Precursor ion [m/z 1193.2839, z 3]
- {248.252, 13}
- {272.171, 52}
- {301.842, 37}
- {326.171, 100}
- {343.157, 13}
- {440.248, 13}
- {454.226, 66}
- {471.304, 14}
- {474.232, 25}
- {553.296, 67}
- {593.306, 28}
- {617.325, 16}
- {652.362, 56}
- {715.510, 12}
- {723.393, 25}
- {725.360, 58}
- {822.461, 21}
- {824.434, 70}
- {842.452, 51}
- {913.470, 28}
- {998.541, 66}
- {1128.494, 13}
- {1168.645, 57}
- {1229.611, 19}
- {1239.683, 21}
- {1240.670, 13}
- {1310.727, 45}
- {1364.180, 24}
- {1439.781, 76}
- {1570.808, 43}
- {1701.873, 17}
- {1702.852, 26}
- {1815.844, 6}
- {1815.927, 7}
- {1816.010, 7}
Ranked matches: {"EGIPLDQVVAVGDGANDLLMMEAAGLGVAWNAKPR": "90%"}
Elemental formula: C156H253N43O49S2
Mass error: +6.4 ppm
Share of listed intensity explained: 62%
Backbone bonds with an ion: 10 of 34
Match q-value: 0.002
Protein: phosphoserine phosphatase (SMACR_05447, A0A8S8ZJR3)
Protein positions: 429-463
Organism: Sordaria macrospora
Observed mass: 3576.830 Da
Fragment annotation: 272.17 -> y2, 471.30 -> y4, 842.45 -> y7, 998.54 -> y9, 1168.65 -> y11, 1239.68 -> y12, 1310.73 -> y13, 1439.78 -> y14, 1570.81 -> y15, 1701.87 -> y16, 326.17 -> internal PLD, 343.16 -> internal DQV, 454.23 -> internal PLDQ, 553.30 -> internal PLDQV, 652.36 -> internal PLDQVV

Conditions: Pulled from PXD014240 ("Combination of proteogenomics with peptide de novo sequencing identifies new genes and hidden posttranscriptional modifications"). Sample origin: Sordaria macrospora. Conditions of this sample: strain: R19027 (wild type); genotype: wild type; genome: PRJNA391581; material: mycelium; time: 7 days; medium: BMM liquid medium; method: trypsin digestion, pH 8. The sample was digested using trypsin.